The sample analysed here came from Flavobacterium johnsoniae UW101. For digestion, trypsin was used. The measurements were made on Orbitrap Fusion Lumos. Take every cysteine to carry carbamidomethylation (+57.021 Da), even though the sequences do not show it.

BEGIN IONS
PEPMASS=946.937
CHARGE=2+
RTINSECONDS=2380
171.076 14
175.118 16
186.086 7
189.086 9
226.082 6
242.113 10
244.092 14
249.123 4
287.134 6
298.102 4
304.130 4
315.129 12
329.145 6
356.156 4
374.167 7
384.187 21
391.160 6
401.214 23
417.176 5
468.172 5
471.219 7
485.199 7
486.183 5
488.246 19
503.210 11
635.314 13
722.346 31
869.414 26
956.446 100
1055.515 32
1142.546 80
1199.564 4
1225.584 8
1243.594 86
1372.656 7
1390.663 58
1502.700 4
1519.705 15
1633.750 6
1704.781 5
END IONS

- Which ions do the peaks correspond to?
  {"956.446": "y8", "1243.594": "y11", "1142.546": "y10", "1390.663": "y12", "1055.515": "y9", "722.346": "y6", "869.414": "y7", "401.214": "y3", "384.187": "y3-17", "488.246": "y4", "175.118": "y1", "1519.705": "y13", "244.092": "NE internal", "171.076": "b2-18", "635.314": "y5", "315.129": "ANE internal", "503.210": "b5", "242.113": "b3-18", "189.086": "b2", "1225.584": "y11-18", "186.086": "AN internal", "374.167": "b4", "1372.656": "y12-18", "471.219": "y4-17", "485.199": "b5-18", "1633.750": "y14", "391.160": "NEF internal", "226.082": "NE-18 internal", "287.134": "y2-17", "486.183": "b5-17", "1704.781": "y15", "356.156": "b4-18", "249.123": "FT internal"}

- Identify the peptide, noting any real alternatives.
  1) STANEFTSVSFSFSPER [secure]

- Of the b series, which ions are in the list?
  b2, b4 and b5.